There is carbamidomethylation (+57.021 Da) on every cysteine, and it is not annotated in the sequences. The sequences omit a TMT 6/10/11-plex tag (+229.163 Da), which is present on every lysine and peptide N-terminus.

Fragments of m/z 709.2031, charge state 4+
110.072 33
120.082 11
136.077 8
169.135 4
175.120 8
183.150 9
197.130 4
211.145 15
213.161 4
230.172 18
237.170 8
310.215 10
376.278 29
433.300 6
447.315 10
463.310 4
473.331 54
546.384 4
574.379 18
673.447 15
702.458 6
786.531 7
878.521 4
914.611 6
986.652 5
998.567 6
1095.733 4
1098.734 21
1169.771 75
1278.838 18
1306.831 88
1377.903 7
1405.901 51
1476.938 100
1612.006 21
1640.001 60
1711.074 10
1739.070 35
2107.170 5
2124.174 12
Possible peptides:
#1 KDLVAIAHVAYVPLVIVTPK (very strong, 99%)
Modified residues: only the fixed ones
Elemental formula: C127[13C]12H232N27[15N]3O31
Error: +0.7 ppm
Cleavages seen: 14 of 19
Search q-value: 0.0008
Organism: Cupriavidus necator
Measured neutral mass: 2832.783 Da
Stretches of unproven order: K1-D2, L3-V4, A5-I6, P13-V15
Matched peaks: 110.072 = imm. H, 136.077 = imm. Y, 169.135 = int. VP-CO, 183.150 = int. PL-CO, 197.130 = int. VP, 211.145 = int. PL, 213.161 = int. LV, 230.172 = cleaved tag, 237.170 = y2^2+, 310.215 = int. VPL, 376.278 = y1, 473.331 = y2, 574.379 = y3, 673.447 = y4, 702.458 = b2, 786.531 = y5, 914.611 = b4, 1095.733 = y8, 1098.734 = b6, 1169.771 = b7, 1278.838 = a8, 1306.831 = b8, 1377.903 = a9, 1405.901 = b9, 1476.938 = b10, 1612.006 = a11, 1640.001 = b11, 1711.074 = a12, 1739.070 = b12

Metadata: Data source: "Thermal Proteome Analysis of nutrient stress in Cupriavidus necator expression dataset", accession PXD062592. The sample was prepared from Cupriavidus necator H16. Cells lysed in urea or heated over a 30–100 °C gradient then lysed; tryptic digestion, TMT-10plex labelling for thermal profiling; nano-LC C18, 300 min gradient; Q Exactive positive mode, top-12 DDA HCD; MaxQuant search. The protease used was trypsin. Instrument used: Q Exactive. Charge deconvolution was applied to those fragments whose charge was readable.